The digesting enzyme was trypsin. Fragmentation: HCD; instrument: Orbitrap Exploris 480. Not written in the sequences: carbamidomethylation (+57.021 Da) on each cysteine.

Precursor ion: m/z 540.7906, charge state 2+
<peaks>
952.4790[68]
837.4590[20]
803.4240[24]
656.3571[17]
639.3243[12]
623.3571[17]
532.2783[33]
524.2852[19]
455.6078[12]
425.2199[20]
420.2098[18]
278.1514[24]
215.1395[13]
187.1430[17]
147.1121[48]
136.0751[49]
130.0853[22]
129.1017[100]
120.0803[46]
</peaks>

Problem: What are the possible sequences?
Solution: KDDVVVFMK (0.99)

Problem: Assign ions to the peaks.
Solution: immonium F (120.08) | y1-H2O (129.10) | y1-NH3 (130.09) | y1 (147.11) | y2 (278.15) | y3 (425.22) | y4 (524.29) | parent-NH3++ (532.28) | y5 (623.36) | b6-NH3 (639.32) | b6 (656.36) | b7 (803.42) | y7 (837.46) | y8 (952.48)